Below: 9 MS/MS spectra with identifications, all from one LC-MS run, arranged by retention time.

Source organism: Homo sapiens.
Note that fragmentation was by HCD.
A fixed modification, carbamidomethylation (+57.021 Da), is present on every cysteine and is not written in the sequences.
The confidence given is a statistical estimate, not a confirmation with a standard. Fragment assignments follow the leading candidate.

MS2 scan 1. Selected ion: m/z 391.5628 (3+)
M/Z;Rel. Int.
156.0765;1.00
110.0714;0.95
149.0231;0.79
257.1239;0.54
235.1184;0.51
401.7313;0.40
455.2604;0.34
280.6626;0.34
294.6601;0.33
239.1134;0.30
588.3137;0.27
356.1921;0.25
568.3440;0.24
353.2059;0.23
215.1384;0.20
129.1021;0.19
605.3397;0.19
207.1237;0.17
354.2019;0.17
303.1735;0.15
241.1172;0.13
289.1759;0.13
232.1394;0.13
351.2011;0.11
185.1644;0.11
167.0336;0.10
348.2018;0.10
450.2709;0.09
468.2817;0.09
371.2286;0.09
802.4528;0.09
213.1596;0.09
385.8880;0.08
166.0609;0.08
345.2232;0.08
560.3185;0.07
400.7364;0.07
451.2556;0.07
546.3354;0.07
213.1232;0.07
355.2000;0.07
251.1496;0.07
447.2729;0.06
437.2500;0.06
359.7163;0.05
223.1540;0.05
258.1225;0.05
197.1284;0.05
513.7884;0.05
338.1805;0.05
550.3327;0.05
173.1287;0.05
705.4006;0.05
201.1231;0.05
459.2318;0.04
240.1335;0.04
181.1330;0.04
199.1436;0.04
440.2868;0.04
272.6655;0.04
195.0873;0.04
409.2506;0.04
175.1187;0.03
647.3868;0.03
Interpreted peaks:
y1 +H	156.0765
y2 +T	257.1239
y3 +V	356.1921
y4 +V	455.2604
y5 +I	568.3440
y6 +H	705.4006
y6^2	353.2059
y7 +P	802.4528
y7^2	401.7313
b3 +KEI	371.2286
b4 +P	468.2817
b5 +H	605.3397
b5^2	303.1735
b6^2 +I	359.7163
b7^2 +V	409.2506
y2-H2O	239.1134
y3-H2O	338.1805
y4-H2O	437.2500
y5-H2O	550.3327
y9-H2O^2	513.7884
b2-H2O	240.1335
b2-NH3	241.1172
b3-NH3	354.2019
b4-H2O	450.2709
b4-NH3	451.2556
b5-NH3	588.3137
b5-NH3^2	294.6601
b6-NH3^2	351.2011
b7-NH3^2	400.7364
a4	440.2868
p-NH3^3	385.8880
int(VT-CO)	173.1287
int(IV-CO)	185.1644
int(VV)	199.1436
int(VT)	201.1231
int(PH-CO)	207.1237
int(IV)	213.1596
int(HI-CO)	223.1540
int(PH)	235.1184
int(HI)	251.1496
int(IPH)	348.2018
int(PHIV)	447.2729
int(PHIVV)	546.3354
int(PHIVVT)	647.3868
immonium H	110.0714
Rank 1: KEIPHIVVTH (prob. 0.99)
Modifications: none; Theoretical neutral mass: 1171.6713 Da; Intensity explained: 76%; Residues the ladder does not order: K1-I3

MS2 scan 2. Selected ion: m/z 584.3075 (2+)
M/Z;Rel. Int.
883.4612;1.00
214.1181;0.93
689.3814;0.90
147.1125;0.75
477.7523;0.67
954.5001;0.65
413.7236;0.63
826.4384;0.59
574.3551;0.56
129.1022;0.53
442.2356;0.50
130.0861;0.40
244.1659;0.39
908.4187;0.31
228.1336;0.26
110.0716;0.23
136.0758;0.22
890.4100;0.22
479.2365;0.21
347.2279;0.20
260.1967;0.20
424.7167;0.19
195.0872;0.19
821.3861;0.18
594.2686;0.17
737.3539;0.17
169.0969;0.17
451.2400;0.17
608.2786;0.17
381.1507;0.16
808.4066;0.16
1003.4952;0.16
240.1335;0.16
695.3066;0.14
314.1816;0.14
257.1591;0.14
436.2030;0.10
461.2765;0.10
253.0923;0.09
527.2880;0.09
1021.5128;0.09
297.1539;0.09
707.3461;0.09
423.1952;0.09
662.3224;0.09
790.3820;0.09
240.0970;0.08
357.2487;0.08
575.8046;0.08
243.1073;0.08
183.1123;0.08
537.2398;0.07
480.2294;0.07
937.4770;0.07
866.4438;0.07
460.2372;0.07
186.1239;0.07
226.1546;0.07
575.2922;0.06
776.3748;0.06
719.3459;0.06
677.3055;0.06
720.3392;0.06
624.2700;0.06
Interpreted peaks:
y1 +K	147.1125
y2 +L	260.1967
y3 +S	347.2279
y5 +LN	574.3551
y6 +D	689.3814
y7 +H	826.4384
y7^2	413.7236
y8 +G	883.4612
y8^2	442.2356
y9 +A	954.5001
y9^2	477.7523
y10^2 +V	527.2880
b3 +GGV	214.1181
b6 +AGH	479.2365
b8 +DL	707.3461
b9 +N	821.3861
b10 +S	908.4187
b11 +L	1021.5128
y1-H2O	129.1022
y1-NH3	130.0861
y8-NH3	866.4438
y9-NH3	937.4770
b10-H2O	890.4100
b11-H2O	1003.4952
a3	186.1239
a6	451.2400
int(GH)	195.0872
int(LN)	228.1336
int(HD)	253.0923
int(AGHD)	381.1507
int(GHDL)	423.1952
immonium H	110.0716
Rank 1: GGVAGHDLNSLK (prob. 0.99)
Modifications: none; Theoretical neutral mass: 1166.6044 Da; Intensity explained: 75%; Residues the ladder does not order: none

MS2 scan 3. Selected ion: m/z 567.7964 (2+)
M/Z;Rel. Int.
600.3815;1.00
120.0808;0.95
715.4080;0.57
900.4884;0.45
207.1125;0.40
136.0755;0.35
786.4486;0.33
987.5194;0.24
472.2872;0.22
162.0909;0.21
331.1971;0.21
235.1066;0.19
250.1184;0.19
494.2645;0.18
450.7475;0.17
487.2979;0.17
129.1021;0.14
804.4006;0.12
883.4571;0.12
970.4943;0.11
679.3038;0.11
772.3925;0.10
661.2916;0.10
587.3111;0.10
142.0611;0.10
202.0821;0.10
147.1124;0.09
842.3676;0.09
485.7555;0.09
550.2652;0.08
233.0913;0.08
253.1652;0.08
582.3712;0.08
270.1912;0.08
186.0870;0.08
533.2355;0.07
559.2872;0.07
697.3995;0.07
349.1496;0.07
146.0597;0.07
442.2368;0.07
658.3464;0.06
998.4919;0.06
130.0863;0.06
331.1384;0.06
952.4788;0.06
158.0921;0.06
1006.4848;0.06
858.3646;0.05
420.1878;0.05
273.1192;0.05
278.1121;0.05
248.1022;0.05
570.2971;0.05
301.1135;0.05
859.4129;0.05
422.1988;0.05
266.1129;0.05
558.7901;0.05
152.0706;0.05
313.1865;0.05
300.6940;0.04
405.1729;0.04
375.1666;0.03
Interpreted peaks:
y1 +K	147.1124
y3 +PS	331.1971
y4 +R	487.2979
y5 +L	600.3815
y5^2	300.6940
y6 +D	715.4080
y7 +A	786.4486
y8 +N	900.4884
y8^2	450.7475
y9 +S	987.5194
y9^2	494.2645
b2 +FS	235.1066
b3 +N	349.1496
b4 +A	420.1878
b7 +DLR	804.4006
y1-H2O	129.1021
y1-NH3	130.0863
y3-H2O	313.1865
y5-H2O	582.3712
y6-H2O	697.3995
y8-NH3^2	442.2368
y9-NH3	970.4943
y9-NH3^2	485.7555
b3-H2O	331.1384
a2	207.1125
p-H2O^2	558.7901
p-NH3^2	559.2872
int(NA-CO)	158.0921
int(NA)	186.0870
int(SN)	202.0821
int(LR)	270.1912
int(SNA)	273.1192
int(NAD)	301.1135
immonium F	120.0808
Rank 1: FSNADLRPSK (prob. 0.99)
Modifications: none; Theoretical neutral mass: 1133.5829 Da; Intensity explained: 70%; Residues the ladder does not order: P8-S9

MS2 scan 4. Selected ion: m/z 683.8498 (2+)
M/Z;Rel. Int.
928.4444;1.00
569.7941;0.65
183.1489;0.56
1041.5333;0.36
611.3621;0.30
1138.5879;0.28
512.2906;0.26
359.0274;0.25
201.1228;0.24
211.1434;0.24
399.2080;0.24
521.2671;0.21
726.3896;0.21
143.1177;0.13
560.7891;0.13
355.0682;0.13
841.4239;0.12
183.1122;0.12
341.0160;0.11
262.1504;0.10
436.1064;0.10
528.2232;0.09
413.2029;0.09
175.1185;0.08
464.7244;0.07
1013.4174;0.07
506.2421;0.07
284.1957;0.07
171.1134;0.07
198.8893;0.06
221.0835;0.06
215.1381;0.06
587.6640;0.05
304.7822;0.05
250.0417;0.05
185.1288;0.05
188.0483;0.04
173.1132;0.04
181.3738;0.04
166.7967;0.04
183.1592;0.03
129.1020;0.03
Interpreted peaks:
y1 +R	175.1185
y2 +S	262.1504
y3 +H	399.2080
y4 +I	512.2906
y5 +V	611.3621
y6 +D	726.3896
y7 +D	841.4239
y8 +S	928.4444
y8^2	464.7244
y9 +L	1041.5333
y9^2	521.2671
y10 +P	1138.5879
y10^2	569.7941
y10-H2O^2	560.7891
a2	201.1228
int(PL-CO)	183.1489
int(PL)	211.1434
int(PLSD)	413.2029
Rank 1: Q[Deamidated]VPLSDDVIHSR (prob. 0.98)
Modifications: deamidation on Q1; Theoretical neutral mass: 1365.6888 Da; Intensity explained: 74%; Residues the ladder does not order: Q1-V2

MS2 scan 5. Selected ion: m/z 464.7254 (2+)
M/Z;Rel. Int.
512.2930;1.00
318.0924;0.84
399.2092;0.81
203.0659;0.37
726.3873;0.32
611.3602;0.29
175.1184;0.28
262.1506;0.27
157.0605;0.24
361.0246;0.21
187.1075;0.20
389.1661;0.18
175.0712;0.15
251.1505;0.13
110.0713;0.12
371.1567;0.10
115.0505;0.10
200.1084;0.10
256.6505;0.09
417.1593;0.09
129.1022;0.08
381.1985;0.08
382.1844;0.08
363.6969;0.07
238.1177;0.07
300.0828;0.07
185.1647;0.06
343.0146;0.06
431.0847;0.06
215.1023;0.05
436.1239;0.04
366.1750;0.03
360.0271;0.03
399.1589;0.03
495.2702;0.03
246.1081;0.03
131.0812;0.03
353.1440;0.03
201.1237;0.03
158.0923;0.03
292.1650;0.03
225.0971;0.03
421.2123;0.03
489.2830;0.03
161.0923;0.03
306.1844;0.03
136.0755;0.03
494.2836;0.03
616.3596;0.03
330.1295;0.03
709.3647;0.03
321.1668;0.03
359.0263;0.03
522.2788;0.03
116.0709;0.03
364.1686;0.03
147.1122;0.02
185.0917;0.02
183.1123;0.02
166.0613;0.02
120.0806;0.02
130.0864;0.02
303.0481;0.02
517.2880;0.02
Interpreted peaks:
y1 +R	175.1184
y2 +S	262.1506
y3 +H	399.2092
y4 +I	512.2930
y4^2	256.6505
y5 +V	611.3602
y5^2	306.1844
y6 +D	726.3873
y6^2	363.6969
y7^2 +D	421.2123
b2 +SD	203.0659
b3 +D	318.0924
b4 +V	417.1593
y1-NH3	158.0923
y3-H2O	381.1985
y3-NH3	382.1844
y4-H2O	494.2836
y4-NH3	495.2702
y6-NH3	709.3647
b3-H2O	300.0828
a2	175.0712
a4	389.1661
int(DV-CO)	187.1075
int(DV)	215.1023
int(HS)	225.0971
int(IH)	251.1505
int(DDV)	330.1295
immonium H	110.0713
Rank 1: SDDVIHSR (prob. 0.99)
Modifications: none; Theoretical neutral mass: 927.4410 Da; Intensity explained: 76%; Residues the ladder does not order: none

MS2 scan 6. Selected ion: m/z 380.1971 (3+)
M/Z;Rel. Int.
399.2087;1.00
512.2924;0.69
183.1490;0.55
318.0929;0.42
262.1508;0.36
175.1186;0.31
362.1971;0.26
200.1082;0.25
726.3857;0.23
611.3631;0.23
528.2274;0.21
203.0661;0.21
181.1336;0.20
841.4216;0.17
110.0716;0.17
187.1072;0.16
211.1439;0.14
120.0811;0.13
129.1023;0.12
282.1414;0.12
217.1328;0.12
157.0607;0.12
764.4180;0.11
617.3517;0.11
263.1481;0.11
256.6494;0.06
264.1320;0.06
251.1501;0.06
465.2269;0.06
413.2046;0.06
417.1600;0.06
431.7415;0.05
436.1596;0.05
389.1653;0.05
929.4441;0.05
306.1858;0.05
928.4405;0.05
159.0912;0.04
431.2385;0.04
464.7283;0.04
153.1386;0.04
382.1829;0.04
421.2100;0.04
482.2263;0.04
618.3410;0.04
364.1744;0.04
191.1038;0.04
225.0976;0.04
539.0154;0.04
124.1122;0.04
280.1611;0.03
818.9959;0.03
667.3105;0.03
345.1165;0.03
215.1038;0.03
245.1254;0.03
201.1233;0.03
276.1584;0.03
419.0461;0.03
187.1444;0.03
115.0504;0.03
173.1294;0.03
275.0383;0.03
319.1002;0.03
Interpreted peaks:
y1 +R	175.1186
y2 +S	262.1508
y3 +H	399.2087
y3^2	200.1082
y4 +I	512.2924
y4^2	256.6494
y5 +V	611.3631
y5^2	306.1858
y6 +D	726.3857
y7 +D	841.4216
y7^2	421.2100
y8 +S	928.4405
y8^2	464.7283
b2 +PL	211.1439
b4 +SD	413.2046
b5 +D	528.2274
y2-NH3	245.1254
y3-NH3	382.1829
y3-H2O^2	191.1038
b3-H2O	280.1611
a2	183.1490
int(LS-CO)	173.1294
int(DV-CO)	187.1072
int(LS)	201.1233
int(SD)	203.0661
int(DV)	215.1038
int(HS)	225.0976
int(IH)	251.1501
int(SDD)	318.0929
int(SDDV)	417.1600
immonium H	110.0716
y8+i	929.4441
Rank 1: PLSDDVIHSR (prob. 0.99)
Modifications: none; Theoretical neutral mass: 1137.5778 Da; Intensity explained: 72%; Residues the ladder does not order: P1-L2

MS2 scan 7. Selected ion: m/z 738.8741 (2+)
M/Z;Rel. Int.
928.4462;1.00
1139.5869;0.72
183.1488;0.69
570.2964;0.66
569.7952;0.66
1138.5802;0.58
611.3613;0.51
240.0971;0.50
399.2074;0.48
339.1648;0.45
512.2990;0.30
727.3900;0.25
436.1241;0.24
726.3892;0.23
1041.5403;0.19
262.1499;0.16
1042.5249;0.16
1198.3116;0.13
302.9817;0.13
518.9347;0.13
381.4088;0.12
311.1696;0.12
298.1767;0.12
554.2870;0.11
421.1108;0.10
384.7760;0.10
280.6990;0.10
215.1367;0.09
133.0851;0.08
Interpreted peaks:
y2 +SR	262.1499
y3 +H	399.2074
y4 +I	512.2990
y5 +V	611.3613
y6 +D	726.3892
y8 +SD	928.4462
y9 +L	1041.5403
y10 +P	1138.5802
y10^2	569.7952
b2 +[Gln->pyro-Glu]-QQ	240.0971
b3 +V	339.1648
a3	311.1696
int(PLS)	298.1767
y10^2+i	570.2964
y10+i	1139.5869
Rank 1: [Gln->pyro-Glu]-QQVPLSDDVIHSR (prob. 0.99)
Modifications: cyclisation to pyroglutamate on the N-terminus; Theoretical neutral mass: 1475.7369 Da; Intensity explained: 73%; Residues the ladder does not order: Q1-Q2, S6-D7, S12-R13

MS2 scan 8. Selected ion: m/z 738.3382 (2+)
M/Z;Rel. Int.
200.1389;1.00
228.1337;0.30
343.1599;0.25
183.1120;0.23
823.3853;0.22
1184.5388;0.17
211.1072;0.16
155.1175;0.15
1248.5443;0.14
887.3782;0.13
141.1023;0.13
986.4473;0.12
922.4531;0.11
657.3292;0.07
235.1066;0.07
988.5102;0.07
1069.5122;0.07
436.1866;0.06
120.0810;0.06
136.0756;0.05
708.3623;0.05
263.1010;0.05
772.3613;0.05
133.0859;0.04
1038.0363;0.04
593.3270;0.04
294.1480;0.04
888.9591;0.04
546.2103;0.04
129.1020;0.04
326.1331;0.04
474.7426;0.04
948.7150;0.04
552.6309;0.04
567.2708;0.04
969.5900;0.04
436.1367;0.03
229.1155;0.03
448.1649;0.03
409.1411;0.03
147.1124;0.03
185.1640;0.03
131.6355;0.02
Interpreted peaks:
y1 +K	147.1124
y2 +M[Oxidation]	294.1480
y5 +SYL	657.3292
y6 +D	772.3613
y7 +D	887.3782
y8 +V	986.4473
y10 +DF	1248.5443
b2 +NI	228.1337
b3 +D	343.1599
y1-H2O	129.1020
y5-CH4SO	593.3270
y7-CH4SO	823.3853
y8-CH4SO	922.4531
y9-CH4SO	1069.5122
y10-CH4SO	1184.5388
b2-NH3	211.1072
b3-NH3	326.1331
a2	200.1389
int(DF-CO)	235.1066
int(DF)	263.1010
immonium F	120.0810
immonium Y	136.0756
Rank 1: NIDFVDDSYLM[Oxidation]K (prob. 0.99)
Modifications: oxidation on M11; Theoretical neutral mass: 1474.6650 Da; Intensity explained: 72%; Residues the ladder does not order: N1-I2, S8-L10

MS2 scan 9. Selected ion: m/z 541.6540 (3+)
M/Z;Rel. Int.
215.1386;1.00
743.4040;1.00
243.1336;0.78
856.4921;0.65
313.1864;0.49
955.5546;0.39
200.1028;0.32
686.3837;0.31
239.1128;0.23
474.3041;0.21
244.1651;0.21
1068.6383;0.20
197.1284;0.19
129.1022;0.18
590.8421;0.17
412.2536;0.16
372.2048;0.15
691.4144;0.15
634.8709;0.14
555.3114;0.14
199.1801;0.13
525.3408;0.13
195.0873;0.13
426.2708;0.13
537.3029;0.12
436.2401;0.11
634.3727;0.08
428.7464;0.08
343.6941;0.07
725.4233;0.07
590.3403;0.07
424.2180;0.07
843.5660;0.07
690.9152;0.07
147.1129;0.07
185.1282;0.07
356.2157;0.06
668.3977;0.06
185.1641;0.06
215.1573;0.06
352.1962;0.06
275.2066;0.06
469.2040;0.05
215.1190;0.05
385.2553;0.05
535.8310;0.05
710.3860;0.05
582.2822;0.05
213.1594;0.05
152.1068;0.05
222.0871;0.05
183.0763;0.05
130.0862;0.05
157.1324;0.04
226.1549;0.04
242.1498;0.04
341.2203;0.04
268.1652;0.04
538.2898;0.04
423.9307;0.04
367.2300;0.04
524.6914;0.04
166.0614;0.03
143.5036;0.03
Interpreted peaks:
y1 +K	147.1129
y2 +K	275.2066
y4 +AQ	474.3041
y6 +PD	686.3837
y6^2	343.6941
y7 +G	743.4040
y7^2	372.2048
y8 +L	856.4921
y8^2	428.7464
y9 +V	955.5546
y10 +I	1068.6383
y12^2 +AQ	634.3727
y13^2 +I	690.9152
b2 +LE	243.1336
b3 +I	356.2157
b5 +AQ	555.3114
b6 +I	668.3977
y1-H2O	129.1022
y1-NH3	130.0862
y3-H2O	385.2553
y11-NH3^2	590.3403
b5-H2O	537.3029
b5-NH3	538.2898
a2	215.1386
int(IA-CO)	157.1324
int(IA)	185.1282
int(IV-CO)	185.1641
int(AQ)	200.1028
int(IV)	213.1594
int(QI)	242.1498
int(LGP)	268.1652
int(IAQ)	313.1864
int(QIV)	341.2203
int(AQIV)	412.2536
int(IAQI)	426.2708
Rank 1: LEIAQIVLGPDAQKK (prob. 0.99)
Modifications: none; Theoretical neutral mass: 1621.9403 Da; Intensity explained: 74%; Residues the ladder does not order: L1-E2, A4-Q5, P10-D11, A12-Q13